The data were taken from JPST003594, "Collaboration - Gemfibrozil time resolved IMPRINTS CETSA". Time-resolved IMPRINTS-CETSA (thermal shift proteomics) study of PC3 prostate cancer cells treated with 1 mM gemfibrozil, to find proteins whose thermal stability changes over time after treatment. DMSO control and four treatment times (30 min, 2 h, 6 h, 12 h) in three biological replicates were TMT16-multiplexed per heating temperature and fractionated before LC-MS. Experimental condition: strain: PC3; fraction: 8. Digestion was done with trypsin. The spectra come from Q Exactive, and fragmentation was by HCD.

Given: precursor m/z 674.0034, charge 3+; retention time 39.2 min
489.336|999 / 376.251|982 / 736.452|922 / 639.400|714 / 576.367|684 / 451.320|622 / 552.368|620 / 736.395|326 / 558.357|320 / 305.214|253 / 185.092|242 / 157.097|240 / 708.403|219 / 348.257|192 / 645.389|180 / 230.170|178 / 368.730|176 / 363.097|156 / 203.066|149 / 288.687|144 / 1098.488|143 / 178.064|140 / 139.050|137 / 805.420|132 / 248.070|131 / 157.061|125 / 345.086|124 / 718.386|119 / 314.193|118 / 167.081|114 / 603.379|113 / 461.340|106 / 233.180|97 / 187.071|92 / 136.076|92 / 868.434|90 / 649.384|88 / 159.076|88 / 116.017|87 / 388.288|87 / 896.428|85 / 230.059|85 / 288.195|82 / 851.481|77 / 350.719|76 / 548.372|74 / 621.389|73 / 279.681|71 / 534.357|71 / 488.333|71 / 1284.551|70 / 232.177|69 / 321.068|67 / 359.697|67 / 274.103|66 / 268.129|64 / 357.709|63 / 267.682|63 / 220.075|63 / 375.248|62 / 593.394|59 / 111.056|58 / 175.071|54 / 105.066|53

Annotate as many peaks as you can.
ion	m/z
y1	451.320
y2	552.368
y3	639.400
y4	736.452
y4^2	368.730
y5	851.481
b1	376.251
b2	489.336
b3	576.367
b4	736.395
b5	896.428
b7	1098.488
b9	1284.551
y2-H2O	534.357
y2-H2O^2	267.682
y3-H2O	621.389
b3-H2O	558.357
b4-H2O	718.386
a1	348.257
a2	461.340
a3	548.372
a4	708.403
a5	868.434
int. PS-CO	157.097
int. DA-CO	159.076
int. PS-H2O	167.081
int. SD-CO	175.071
int. PS	185.092
int. DA	187.071
int. SD	203.066
int. SC[Carbamidomethyl]-CO	220.075
int. SC[Carbamidomethyl]-H2O	230.059
int. SC[Carbamidomethyl]	248.070
int. SDA	274.103
int. C[Carbamidomethyl]C[Carbamidomethyl]	321.068
int. C[Carbamidomethyl]SD-H2O	345.086
int. C[Carbamidomethyl]SD	363.097
cleaved tag	305.214

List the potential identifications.
[TMTpro]-ALSC[Carbamidomethyl]C[Carbamidomethyl]SDADPSTK[TMTpro] [very high, 99%]

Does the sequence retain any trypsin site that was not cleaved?
No site was missed.